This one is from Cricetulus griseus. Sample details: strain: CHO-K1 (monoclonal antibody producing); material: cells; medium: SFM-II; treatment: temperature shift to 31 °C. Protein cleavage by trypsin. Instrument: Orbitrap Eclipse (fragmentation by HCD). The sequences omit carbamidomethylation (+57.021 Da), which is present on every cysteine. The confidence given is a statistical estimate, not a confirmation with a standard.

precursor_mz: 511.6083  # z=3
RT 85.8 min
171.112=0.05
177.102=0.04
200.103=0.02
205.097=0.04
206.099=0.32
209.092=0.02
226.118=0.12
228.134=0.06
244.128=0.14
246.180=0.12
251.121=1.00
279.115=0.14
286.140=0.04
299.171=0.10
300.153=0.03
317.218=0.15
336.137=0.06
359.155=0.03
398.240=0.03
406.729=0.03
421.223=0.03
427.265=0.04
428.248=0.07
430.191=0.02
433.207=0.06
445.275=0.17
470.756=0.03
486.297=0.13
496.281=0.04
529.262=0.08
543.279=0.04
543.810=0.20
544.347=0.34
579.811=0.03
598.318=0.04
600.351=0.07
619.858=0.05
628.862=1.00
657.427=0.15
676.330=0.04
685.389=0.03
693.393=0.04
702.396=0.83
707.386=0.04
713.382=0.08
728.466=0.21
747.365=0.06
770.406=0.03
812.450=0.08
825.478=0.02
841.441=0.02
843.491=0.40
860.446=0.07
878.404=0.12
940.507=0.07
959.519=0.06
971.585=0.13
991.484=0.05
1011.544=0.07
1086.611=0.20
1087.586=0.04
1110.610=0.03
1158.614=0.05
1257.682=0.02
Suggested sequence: no peptide assigned
Measured neutral mass: 1531.803 Da